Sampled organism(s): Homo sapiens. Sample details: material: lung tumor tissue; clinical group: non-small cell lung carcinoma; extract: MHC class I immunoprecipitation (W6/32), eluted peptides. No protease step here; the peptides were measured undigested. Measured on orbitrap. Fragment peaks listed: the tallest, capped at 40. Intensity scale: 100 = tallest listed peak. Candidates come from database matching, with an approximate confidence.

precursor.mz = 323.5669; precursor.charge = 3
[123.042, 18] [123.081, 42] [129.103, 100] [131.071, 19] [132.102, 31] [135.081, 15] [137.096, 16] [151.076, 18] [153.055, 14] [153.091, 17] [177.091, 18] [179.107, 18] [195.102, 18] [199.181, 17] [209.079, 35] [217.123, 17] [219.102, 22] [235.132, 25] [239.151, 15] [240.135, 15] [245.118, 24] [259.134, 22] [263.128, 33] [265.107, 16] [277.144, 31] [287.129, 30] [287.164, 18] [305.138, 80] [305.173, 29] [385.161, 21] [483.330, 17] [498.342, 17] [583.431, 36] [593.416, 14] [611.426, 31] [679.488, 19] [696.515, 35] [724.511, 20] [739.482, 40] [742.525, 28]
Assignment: KLQKLLIL
Probability correct: 0.75
Lower-ranked matches: IKKQLLLI (confidence 0.05)
Measured neutral mass: 967.679 Da
Peak annotations for the leading candidate: 583.43 [a5]; 696.52 [a6]; 132.10 [y1]; 611.43 [b5]; 724.51 [b6]; 498.34 [b4]; 593.42 [b5-H2O]